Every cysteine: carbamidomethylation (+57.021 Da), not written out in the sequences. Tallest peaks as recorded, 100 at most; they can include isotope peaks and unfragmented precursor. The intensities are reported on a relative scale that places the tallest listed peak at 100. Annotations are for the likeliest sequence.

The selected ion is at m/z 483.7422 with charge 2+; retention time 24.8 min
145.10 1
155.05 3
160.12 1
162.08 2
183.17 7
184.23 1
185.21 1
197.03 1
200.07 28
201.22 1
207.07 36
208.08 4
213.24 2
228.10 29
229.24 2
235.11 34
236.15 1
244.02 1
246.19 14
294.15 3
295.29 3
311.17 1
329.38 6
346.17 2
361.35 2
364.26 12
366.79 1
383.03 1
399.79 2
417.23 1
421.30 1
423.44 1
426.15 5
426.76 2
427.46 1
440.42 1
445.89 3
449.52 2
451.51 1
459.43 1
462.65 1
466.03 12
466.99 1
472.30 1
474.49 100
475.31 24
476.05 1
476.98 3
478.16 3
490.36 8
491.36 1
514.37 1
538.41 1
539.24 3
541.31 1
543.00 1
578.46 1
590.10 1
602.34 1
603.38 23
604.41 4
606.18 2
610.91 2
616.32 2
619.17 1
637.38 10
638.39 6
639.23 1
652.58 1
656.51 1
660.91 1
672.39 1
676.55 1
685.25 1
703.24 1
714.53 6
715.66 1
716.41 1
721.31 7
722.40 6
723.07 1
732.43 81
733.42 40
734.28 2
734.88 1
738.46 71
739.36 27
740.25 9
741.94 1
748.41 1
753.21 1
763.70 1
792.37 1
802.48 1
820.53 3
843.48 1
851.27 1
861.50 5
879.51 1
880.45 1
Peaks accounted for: 246.19 is y2 +VK, 490.36 is y4 +ED, 603.38 is y5 +I, 732.43 is y6 +E, 235.11 is b2 +SF, 364.26 is b3 +E, 606.18 is b5 +IE, 721.31 is b6 +D, 820.53 is b7 +V, 228.10 is y2-H2O, 714.53 is y6-H2O, 861.50 is y7-H2O, 346.17 is b3-H2O, 207.07 is a2, 474.49 is precursor-H2O^2, 491.36 is y4 13C, 604.41 is y5 13C, 715.66 is y6-H2O 13C, 733.42 is y6 13C
Candidate sequences: {"SFEIEDVK": "99%"}
Mods: none; Chemical formula: C43H67N9O16; Matched intensity: 57%; Bonds covered: 6 of 7; From protein: Aspartate-semialdehyde dehydrogenase (asd, A0AAC9QUM8); Organism: Eubacterium limosum; Precursor neutral mass: 965.470 Da

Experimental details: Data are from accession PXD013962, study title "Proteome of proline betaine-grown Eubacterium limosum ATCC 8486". Source organism: Eubacterium limosum. Proteins were cut into peptides with trypsin. The instrument was Orbitrap Fusion. The fragment scans are low resolution (about ±0.5 m/z).